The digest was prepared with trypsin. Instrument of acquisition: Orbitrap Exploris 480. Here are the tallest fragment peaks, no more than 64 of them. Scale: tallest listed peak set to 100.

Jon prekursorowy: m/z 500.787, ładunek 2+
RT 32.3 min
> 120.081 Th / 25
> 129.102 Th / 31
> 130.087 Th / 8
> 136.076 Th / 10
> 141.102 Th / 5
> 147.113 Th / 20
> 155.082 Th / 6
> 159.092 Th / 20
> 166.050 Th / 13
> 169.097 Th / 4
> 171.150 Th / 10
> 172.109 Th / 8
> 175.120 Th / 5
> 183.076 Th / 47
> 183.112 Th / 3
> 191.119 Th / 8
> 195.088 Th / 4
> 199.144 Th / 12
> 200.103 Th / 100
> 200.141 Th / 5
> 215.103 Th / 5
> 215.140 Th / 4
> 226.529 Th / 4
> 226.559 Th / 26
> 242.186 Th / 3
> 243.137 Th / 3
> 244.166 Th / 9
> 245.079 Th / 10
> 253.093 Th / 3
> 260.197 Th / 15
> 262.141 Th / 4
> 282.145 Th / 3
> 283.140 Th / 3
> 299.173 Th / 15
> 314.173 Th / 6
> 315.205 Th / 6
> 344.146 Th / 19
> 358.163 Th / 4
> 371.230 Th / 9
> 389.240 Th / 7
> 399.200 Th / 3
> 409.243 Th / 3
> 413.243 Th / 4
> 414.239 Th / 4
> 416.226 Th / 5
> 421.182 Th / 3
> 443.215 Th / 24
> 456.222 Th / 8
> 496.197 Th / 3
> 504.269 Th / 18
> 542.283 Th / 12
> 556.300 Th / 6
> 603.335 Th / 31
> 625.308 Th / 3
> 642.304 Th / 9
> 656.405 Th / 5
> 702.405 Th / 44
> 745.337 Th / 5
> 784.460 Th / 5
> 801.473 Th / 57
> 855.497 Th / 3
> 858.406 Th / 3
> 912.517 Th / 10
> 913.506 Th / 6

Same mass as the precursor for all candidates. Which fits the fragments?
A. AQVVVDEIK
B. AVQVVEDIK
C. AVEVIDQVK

AQVVVDEIK, candidate A.

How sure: 0.99
Annotation:
b2	200.103
y7	801.473
b2-17	183.076
y6	702.405
y1-18	129.102
y5	603.335
VVDE internal	443.215
y1	147.113
VDE internal	344.146
y4	504.269
y2	260.197
b3	299.173
VV internal	199.144
VV-28 internal	171.150
DE internal	245.079
y3-18	371.230
y1-17	130.087
a2	172.109
y3	389.240
VVD internal	314.173
VD internal	215.103
DEI internal	358.163
VVVD internal	413.243
y2-18	242.186
b3-17	282.145
Probably co-isolated: DGKLESDLWGHDK, 3+, precursor 500.58. Ions: y2 262.141, y3 399.200, b4 414.239, y4 456.222, y5 642.304, b7 745.337